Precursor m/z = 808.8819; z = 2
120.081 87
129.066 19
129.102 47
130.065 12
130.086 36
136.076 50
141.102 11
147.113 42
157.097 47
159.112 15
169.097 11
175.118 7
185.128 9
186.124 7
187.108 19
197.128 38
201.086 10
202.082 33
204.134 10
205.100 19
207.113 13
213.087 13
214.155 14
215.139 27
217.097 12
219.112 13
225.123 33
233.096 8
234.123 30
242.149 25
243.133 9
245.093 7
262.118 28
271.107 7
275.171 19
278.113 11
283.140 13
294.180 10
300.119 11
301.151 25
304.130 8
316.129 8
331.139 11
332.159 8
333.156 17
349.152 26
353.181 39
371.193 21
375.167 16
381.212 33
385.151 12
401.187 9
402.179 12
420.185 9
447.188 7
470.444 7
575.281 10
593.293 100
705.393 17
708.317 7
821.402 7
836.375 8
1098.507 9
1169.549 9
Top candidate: VSNFAYNLDPDSFK
Estimated confidence: near certain, 99%
Alternatives: none
Chemical formula: C74H105N17O24
Matched intensity: 48%
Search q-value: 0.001
From protein: Beta-barrel pore-forming toxin aerolysin (aerA, A0AAW7IBK9)
Location: 195-208
Observed mass: 1615.749 Da
Assignments: y1 at 147.113 | y2 at 294.180 | y3 at 381.212 | y5 at 593.293 | y6 at 708.317 | y7 at 821.402 | y9 at 1098.507 | y10 at 1169.549 | b2 at 187.108 | b3 at 301.151 | y1-H2O at 129.102 | y1-NH3 at 130.086 | y5-H2O at 575.281 | b2-H2O at 169.097 | b3-H2O at 283.140 | a2 at 159.112 | internal-PDS at 300.119 | internal-SNF-H2O at 331.139 | internal-NFA at 333.156 | internal-SNF at 349.152 | internal-SNFA at 420.185 | internal-PDSF at 447.188 | imm(F) at 120.081 | imm(Y) at 136.076

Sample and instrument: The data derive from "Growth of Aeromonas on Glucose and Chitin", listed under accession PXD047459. Species listed for the study: Aeromonas bestiarum and Aeromonas rivuli. Cell pellets were lysed with beads and sonication; proteins from cells or supernatant were TCA precipitated, reduced, alkylated and trypsin digested, then HLB desalted. NanoLC C18 with a 240 min gradient on a Q Exactive Plus, DDA top10 HCD, duplicate injections. The sample: strain: DSM 13956; material: culture supernatant (secretome); medium: M9 minimal medium with amorphous chitin 0.5 g/L. Protease used: trypsin. Fragmented by HCD.